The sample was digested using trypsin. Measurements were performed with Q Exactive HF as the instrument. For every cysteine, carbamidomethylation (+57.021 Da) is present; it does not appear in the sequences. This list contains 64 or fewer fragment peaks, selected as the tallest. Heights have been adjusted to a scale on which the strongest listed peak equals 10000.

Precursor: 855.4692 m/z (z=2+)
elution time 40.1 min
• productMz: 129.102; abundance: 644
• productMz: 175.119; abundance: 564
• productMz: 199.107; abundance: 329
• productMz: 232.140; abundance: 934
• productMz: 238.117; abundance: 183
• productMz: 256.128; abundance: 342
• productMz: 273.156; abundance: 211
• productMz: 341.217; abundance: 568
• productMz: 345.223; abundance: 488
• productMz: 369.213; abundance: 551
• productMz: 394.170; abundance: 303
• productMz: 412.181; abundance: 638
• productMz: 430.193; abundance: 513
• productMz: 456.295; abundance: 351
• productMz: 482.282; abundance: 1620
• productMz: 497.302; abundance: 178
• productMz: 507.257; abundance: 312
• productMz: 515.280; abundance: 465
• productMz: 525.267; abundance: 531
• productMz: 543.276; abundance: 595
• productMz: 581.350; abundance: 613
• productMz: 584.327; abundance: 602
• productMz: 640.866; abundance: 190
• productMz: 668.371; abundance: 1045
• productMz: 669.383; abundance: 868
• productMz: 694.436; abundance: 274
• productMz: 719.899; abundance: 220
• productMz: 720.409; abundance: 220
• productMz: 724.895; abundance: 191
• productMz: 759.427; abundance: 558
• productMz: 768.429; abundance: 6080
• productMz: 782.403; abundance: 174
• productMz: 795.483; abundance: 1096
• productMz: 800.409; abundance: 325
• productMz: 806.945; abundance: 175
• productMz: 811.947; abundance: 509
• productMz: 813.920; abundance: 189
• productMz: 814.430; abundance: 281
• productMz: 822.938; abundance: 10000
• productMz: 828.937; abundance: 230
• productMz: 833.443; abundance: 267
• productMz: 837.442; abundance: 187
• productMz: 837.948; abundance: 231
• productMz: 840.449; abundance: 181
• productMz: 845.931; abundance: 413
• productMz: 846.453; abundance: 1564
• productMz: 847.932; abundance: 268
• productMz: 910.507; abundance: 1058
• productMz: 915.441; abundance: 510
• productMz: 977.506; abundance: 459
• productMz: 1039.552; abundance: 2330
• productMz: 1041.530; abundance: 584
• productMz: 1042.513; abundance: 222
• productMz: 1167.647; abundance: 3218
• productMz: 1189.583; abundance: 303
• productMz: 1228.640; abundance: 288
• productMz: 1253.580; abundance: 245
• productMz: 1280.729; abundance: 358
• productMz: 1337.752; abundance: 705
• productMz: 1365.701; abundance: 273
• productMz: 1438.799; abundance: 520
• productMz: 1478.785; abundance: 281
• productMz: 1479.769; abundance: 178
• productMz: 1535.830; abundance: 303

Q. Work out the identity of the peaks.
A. y1 at 175.119 | internal PT at 199.107 | y2 at 232.140 | internal PTG-H2O at 238.117 | internal PTG at 256.128 | y3 at 345.223 | internal PTGI at 369.213 | b5-H2O at 412.181 | b5 at 430.193 | y4 at 482.282 | a6 at 515.280 | b6-H2O at 525.267 | b6 at 543.276 | y5 at 581.350 | y10++ at 584.327 | y11++ at 640.866 | y12++ at 669.383 | y6 at 694.436 | y13++ at 719.899 | y14-H2O++ at 759.427 | y14++ at 768.429 | b8-H2O at 782.403 | y7 at 795.483 | b8 at 800.409 | y15++ at 811.947 | parent-H2O++ at 846.453 | y8 at 910.507 | b9 at 915.441 | y9 at 1039.552 | y10 at 1167.647 | b12 at 1228.640 | y11 at 1280.729 | y12 at 1337.752 | b13 at 1365.701 | y13 at 1438.799 | b14 at 1478.785

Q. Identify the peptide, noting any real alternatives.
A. SSPTGIKEDTLVHIGR
Assignment confidence: very likely